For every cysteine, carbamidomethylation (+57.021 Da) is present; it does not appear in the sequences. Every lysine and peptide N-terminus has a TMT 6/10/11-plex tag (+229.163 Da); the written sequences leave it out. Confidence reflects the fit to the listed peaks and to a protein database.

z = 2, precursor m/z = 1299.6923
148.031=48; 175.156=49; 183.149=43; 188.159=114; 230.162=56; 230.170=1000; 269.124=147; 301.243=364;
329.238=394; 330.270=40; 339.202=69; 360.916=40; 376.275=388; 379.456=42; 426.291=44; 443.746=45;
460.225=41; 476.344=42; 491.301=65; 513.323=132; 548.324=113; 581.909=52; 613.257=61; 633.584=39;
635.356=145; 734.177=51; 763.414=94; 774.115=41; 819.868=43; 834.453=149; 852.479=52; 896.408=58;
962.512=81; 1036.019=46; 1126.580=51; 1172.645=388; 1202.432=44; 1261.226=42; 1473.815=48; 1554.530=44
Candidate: VPSPGNAASDSTLPLQAQSGDK, almost certain
Modified residues: only the fixed ones
Molecular formula: C105[13C]8H186N28[15N]2O39
Precursor error: -0.1 ppm
Matched intensity: 77%
Protein: Nesprin-2 (Syne2, Q6ZWQ0)
Measured neutral mass: 2597.370 Da
Stretches of unproven order: P4-A7, A8-D10, S11-L13, P14-L15
Assigned peaks:
mz,ion
376.275,y1
491.301,y2
548.324,y3
635.356,y4
763.414,y5
834.453,y6
962.512,y7
1172.645,y9
1473.815,y12
329.238,b1
426.291,b2
513.323,b3
852.479,b7
1126.580,y21-H2O++
301.243,a1
269.124,int PGN
339.202,int PLQ
230.170,whole tag

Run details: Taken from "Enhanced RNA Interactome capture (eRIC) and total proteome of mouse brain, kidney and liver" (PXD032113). Sample source (organism): Mus musculus. Sample conditions: strain: C57BL/6J; genotype: wild type. The protease here was trypsin. Mass spectrometer: Orbitrap Fusion Lumos.